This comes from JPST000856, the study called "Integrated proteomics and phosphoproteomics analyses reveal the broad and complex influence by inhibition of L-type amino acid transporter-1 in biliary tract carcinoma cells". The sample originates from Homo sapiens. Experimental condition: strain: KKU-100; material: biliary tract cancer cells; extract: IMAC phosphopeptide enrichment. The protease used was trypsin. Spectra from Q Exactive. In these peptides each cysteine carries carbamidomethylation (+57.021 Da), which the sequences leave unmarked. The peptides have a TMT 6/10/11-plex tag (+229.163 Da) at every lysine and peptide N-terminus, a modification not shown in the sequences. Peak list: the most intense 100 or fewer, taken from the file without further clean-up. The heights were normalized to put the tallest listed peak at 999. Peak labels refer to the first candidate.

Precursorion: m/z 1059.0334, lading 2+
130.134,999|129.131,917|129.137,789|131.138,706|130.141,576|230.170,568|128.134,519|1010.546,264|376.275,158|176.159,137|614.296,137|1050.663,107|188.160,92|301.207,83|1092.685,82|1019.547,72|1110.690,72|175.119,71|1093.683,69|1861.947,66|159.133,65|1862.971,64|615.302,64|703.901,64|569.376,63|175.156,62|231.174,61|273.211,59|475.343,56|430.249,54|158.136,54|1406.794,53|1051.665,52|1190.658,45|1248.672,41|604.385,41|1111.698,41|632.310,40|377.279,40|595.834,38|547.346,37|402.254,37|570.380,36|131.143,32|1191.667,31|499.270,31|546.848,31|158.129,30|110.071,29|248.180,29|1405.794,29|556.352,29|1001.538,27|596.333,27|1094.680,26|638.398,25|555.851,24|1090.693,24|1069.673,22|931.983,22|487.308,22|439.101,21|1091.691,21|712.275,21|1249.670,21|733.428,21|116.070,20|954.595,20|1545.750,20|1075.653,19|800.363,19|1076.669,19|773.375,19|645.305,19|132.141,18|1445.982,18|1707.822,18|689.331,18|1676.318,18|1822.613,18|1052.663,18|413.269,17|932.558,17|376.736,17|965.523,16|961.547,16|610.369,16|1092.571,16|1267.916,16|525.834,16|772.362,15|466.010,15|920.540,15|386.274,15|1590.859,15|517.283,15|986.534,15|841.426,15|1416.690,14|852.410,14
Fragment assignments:
* 130.134 = reporter ion
* 129.131 = reporter ion
* 129.137 = reporter ion
* 131.138 = reporter ion
* 130.141 = reporter ion
* 230.170 = tag ion
* 128.134 = reporter ion
* 376.275 = y1
* 614.296 = b4-H3PO4
* 301.207 = b1
* 615.302 = b4-H3PO4 M+1
* 231.174 = tag ion M+1
* 273.211 = a1
* 475.343 = y2
* 430.249 = b2
* 604.385 = y3
* 377.279 = y1 M+1
* 402.254 = a2
* 131.143 = reporter ion
* 499.270 = b3-H3PO4
* 1405.794 = y8
* 1090.693 = y5
* 1091.691 = y5 M+1
* 712.275 = b4
* 733.428 = y4
* 800.363 = b6-H3PO4
* 132.141 = reporter ion M+1
* 610.369 = y6++
Best hit: AES[+79.9663]DGEEKEEVK
Conf.: 99%
Modifications: phosphorylation on S3
Chemical formula: C78[13C]12H149N17[15N]3O35P
Precursor error: -1.1 ppm
Intensity explained: 69%
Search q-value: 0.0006
From protein: Small subunit processome component 20 homolog (UTP20, O75691)
Residues: 2599-2610
Organism: Homo sapiens
Residues the ladder does not order: S3-D4, G5-E6